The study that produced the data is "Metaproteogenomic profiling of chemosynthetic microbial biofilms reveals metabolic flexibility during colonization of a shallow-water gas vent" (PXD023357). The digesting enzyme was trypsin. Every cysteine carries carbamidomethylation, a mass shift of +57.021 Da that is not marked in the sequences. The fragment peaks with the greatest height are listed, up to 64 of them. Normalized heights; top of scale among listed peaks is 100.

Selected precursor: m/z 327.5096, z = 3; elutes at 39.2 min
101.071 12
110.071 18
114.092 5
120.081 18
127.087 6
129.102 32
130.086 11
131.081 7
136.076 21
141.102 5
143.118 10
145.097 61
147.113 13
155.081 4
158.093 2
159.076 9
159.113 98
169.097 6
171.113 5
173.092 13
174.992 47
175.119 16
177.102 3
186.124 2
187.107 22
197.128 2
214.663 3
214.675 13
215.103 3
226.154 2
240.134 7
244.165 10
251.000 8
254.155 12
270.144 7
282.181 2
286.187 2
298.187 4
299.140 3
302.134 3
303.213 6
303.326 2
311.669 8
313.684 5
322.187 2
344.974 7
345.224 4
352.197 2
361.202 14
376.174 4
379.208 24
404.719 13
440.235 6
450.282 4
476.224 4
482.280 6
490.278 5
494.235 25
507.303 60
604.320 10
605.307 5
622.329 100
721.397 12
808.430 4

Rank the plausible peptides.
TASVDGFRK [99%]

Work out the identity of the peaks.
120.081	imm(F)
129.102	y1-H2O
130.086	y1-NH3
131.081	int. AS-CO
145.097	a2
147.113	y1
155.081	b2-H2O
159.076	int. AS
159.113	int. SV-CO
169.097	int. SV-H2O
173.092	b2
187.107	int. SV
215.103	int. VD
254.155	y4^2
286.187	y2-NH3
302.134	int. SVD
303.213	y2
311.669	y5^2
352.197	y6-H2O^2
361.202	y6^2
404.719	y7^2
440.235	y8^2
450.282	y3
476.224	int. DGFR
490.278	y4-NH3
507.303	y4
604.320	y5-H2O
605.307	y5-NH3
622.329	y5
721.397	y6
808.430	y7

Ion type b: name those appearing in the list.
b2.

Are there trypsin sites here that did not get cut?
missed=1; after R8.